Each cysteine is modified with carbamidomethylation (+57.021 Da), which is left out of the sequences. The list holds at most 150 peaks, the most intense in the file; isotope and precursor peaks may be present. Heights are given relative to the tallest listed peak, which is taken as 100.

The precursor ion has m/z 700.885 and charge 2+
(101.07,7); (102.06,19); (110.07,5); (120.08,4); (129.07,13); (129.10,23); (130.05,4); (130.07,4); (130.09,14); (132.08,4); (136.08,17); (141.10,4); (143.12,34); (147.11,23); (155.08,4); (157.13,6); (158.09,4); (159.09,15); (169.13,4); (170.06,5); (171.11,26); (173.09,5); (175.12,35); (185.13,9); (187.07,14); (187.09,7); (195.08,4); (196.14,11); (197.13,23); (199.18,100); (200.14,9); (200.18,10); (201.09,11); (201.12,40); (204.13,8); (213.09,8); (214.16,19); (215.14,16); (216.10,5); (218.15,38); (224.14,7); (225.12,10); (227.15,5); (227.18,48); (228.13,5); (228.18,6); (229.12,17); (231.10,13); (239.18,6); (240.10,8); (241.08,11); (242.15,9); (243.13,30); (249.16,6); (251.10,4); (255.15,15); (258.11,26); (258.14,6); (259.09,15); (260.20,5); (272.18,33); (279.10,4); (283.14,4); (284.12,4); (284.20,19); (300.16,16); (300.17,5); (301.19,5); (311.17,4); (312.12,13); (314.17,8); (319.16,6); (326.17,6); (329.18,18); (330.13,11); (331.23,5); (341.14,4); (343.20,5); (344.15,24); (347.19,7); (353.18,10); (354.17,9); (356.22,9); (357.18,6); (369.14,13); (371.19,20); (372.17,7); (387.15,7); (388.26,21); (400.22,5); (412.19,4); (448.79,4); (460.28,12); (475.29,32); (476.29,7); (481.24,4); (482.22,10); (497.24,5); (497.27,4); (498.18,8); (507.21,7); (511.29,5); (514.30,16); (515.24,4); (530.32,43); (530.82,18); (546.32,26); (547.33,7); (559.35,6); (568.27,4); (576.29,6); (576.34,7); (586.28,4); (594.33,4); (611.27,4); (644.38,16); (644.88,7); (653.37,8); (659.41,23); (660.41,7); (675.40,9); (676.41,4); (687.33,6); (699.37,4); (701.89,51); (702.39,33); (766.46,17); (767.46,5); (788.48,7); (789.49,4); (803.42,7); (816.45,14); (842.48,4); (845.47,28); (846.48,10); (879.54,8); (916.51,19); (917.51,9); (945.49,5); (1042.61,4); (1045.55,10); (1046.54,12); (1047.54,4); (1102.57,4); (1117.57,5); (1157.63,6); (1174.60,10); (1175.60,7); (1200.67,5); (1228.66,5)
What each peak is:
  147.11 y1
  218.15 y2
  347.19 y3
  460.28 y4
  559.35 y5
  816.45 y8
  945.49 y9
  1046.54 y10
  1117.57 y11
  171.11 b2
  284.20 b3
  129.10 y1-H2O
  130.09 y1-NH3
  201.12 y2-NH3
  329.18 y3-H2O
  143.12 a2
  102.06 imm E
  1047.54 y10 isotope
Putative peptide: GILATEGAEVLEAK
Match probability: 99%
Other contenders: none in contention
Elemental formula: C61H105N15O22
Bonds covered: 10 of 13
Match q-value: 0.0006
Protein match: Small ribosomal subunit protein bS6 (rpsF, P66595)
Residues: 28-41
Protein's organism: Staphylococcus aureus
Observed mass: 1399.755 Da
Order not shown by the fragments: G1-I2, G7-E9

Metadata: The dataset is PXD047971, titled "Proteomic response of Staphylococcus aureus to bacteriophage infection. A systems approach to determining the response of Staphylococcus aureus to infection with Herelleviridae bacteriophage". Species: Staphylococcus aureus. Conditions of this sample: strain: SA191REV (sequence type 239); material: cells; medium: LB. Proteolysis: trypsin. The experiment used Q Exactive HF as its mass spectrometer.